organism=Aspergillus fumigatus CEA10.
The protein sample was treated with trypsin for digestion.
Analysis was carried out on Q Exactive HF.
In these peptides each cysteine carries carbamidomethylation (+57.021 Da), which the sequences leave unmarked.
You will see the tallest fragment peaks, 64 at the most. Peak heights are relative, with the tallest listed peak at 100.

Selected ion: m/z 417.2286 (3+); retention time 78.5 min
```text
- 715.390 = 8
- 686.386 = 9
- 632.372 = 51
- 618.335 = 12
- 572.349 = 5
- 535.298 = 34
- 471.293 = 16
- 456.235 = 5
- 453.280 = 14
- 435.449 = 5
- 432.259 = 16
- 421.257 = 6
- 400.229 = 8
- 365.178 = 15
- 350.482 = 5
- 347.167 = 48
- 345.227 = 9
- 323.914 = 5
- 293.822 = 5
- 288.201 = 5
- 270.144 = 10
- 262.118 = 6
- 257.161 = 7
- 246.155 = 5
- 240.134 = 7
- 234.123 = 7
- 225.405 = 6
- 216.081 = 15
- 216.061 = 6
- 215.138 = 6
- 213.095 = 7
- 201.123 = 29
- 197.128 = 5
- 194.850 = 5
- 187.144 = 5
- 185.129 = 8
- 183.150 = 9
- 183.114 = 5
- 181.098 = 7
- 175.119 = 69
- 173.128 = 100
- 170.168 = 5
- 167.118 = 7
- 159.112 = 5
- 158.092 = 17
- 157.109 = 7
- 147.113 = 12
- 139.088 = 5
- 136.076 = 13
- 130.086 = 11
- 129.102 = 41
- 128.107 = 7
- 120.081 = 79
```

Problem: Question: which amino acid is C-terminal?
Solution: That is arginine (R).

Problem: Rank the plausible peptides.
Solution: KQITPM[Oxidation]GGFVR (confident)

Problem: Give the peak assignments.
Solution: 120.08 is b(2)-18^2; 157.11 is y(1)-18; 158.09 is y(1)-17; 175.12 is y(1); 240.13 is b(2)-17; 257.16 is b(2); 262.12 is GGF internal; 421.26 is y(3); 453.28 is b(4)-18; 471.29 is b(4); 535.30 is y(5); 618.34 is y(6)-64; 715.39 is b(6)

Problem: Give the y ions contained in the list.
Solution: y1, y3 and y5.

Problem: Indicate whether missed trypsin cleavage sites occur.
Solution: After K1; 1 in total.

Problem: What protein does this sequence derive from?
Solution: Large ribosomal subunit protein uL3 (rpl3, Q8NKF4), residues 304 to 314.